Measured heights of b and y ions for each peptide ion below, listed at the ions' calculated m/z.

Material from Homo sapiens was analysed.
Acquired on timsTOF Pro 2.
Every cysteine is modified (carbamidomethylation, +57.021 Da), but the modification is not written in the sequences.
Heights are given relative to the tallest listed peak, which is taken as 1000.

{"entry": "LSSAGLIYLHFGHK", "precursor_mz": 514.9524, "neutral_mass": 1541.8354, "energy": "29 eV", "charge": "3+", "mzs": [901.468, 1014.552, 738.405, 625.320, 284.172, 416.214, 1127.636, 671.867, 715.383, 529.298, 1184.657, 698.872, 341.193, 451.238, 628.351, 488.262, 564.322, 642.382, 507.780, 592.832], "intensities": [1000, 764, 599, 478, 411, 387, 357, 344, 310, 296, 293, 286, 280, 280, 273, 266, 263, 239, 232, 209], "label": ["y7", "y8", "y6", "y5", "y2", "b5", "y9", "y12^2", "y13^2", "b6", "y10", "b13^2", "y3", "y7^2", "y11^2", "y4", "y9^2", "b7", "y8^2", "y10^2"]}

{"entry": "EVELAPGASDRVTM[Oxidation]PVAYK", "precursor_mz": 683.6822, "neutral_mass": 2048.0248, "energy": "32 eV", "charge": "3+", "mzs": [789.901, 910.964, 846.443, 358.161, 229.118, 612.815, 471.245], "intensities": [1000, 939, 893, 863, 748, 702, 481], "label": ["y15^2", "y17^2", "y16^2", "b3", "b2", "b12^2", "b4"]}

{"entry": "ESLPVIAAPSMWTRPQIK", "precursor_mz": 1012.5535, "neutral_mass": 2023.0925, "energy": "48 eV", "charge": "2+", "mzs": [526.287, 742.457, 1243.662, 427.219, 1385.736, 641.409, 485.308, 639.371, 1314.699, 781.445, 1597.888, 1096.571, 710.408, 928.536, 1146.609, 1498.820], "intensities": [1000, 923, 923, 702, 654, 529, 510, 510, 510, 500, 433, 414, 385, 356, 202, 173], "label": ["b5", "y6", "y10", "b4", "y12", "y5", "y4", "b6", "y11", "b8", "y14", "b11", "b7", "y7", "y9", "y13"]}

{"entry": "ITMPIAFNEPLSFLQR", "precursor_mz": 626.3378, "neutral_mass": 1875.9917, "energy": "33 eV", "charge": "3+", "mzs": [888.465, 1017.507, 563.330, 430.753, 860.499, 627.353, 989.541, 1250.653, 763.446, 416.262, 650.362], "intensities": [1000, 1000, 925, 796, 634, 548, 495, 495, 484, 398, 355], "label": ["b8", "b9", "y4", "y7^2", "y7", "b6", "y8", "y10", "y6", "y3", "y5"]}

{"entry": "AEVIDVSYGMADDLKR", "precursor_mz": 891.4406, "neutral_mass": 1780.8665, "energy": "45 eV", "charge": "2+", "mzs": [416.298, 201.087, 905.451, 528.266, 1068.514, 1136.529, 717.389, 1369.642, 1155.546], "intensities": [1000, 782, 535, 500, 444, 366, 359, 338, 282], "label": ["y3", "b2", "y8", "b5", "y9", "b11", "y6", "y12", "y10"]}

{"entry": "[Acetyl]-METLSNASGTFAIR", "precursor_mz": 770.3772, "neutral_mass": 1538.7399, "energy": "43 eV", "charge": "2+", "mzs": [1023.522, 751.410, 303.101, 936.490, 664.378, 1237.654, 822.447, 288.203, 607.356, 404.149, 789.345, 1136.606, 517.233, 506.309, 718.308, 604.265, 359.240], "intensities": [1000, 701, 427, 419, 372, 346, 331, 276, 271, 260, 232, 227, 188, 180, 130, 117, 89], "label": ["y10", "y7", "b2", "y9", "y6", "y12", "y8", "y2", "y5", "b3", "b7", "y11", "b4", "y4", "b6", "b5", "y3"]}

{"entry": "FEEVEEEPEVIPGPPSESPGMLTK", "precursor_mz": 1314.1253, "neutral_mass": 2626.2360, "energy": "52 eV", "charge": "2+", "mzs": [763.314, 1330.605, 1410.730, 646.359, 634.272, 733.391, 1143.571, 892.357, 1297.646], "intensities": [1000, 838, 739, 676, 667, 667, 387, 333, 279], "label": ["b6", "b11", "y14", "y6", "b5", "y7", "y11", "b7", "y13"]}

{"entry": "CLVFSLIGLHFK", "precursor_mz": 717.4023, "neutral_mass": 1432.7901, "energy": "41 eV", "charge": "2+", "mzs": [373.190, 827.514, 544.324, 520.259, 1061.614, 274.122, 431.240, 294.181, 914.546, 601.346, 1160.683, 714.430, 1140.623, 890.480], "intensities": [1000, 887, 863, 709, 677, 573, 564, 524, 492, 468, 460, 403, 314, 169], "label": ["b3", "y7", "y4", "b4", "y9", "b2", "y3", "y2", "y8", "y5", "y10", "y6", "b10", "b8"]}

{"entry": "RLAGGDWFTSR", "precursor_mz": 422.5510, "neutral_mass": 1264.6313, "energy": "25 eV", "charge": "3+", "mzs": [510.267, 756.379, 570.299, 363.199, 262.151, 696.346, 378.693, 270.192, 455.272, 341.230, 811.373, 398.251], "intensities": [1000, 810, 686, 649, 318, 314, 296, 281, 274, 234, 219, 190], "label": ["y4", "b7", "b6", "y3", "y2", "y5", "b7^2", "b2", "b5", "b3", "y6", "b4"]}

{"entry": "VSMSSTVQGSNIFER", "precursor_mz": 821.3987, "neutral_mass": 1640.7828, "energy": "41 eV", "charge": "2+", "mzs": [304.162, 950.469, 564.314, 822.410, 405.180, 1150.585, 678.357, 1049.537, 1237.617, 492.212, 451.230, 1324.649, 692.328, 877.408, 765.389, 1191.567, 1542.722, 820.387, 593.260, 1078.483, 1338.636], "intensities": [1000, 870, 832, 695, 672, 542, 527, 511, 496, 481, 443, 412, 405, 405, 397, 359, 351, 336, 282, 168, 160], "label": ["y2", "y8", "y4", "y7", "b4", "y10", "y5", "y9", "y11", "b5", "y3", "y12", "b7", "b9", "y6", "b12", "y14", "b8", "b6", "b11", "b13"]}

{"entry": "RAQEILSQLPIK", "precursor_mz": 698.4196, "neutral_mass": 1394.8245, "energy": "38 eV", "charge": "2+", "mzs": [1039.589, 926.505, 685.424, 357.250, 260.197, 356.204, 711.415, 1239.731, 1249.726, 798.447, 485.247, 598.331], "intensities": [1000, 960, 651, 548, 526, 526, 491, 411, 349, 286, 246, 246], "label": ["b9", "b8", "y6", "y3", "y2", "b3", "b6", "y11", "b11", "b7", "b4", "b5"]}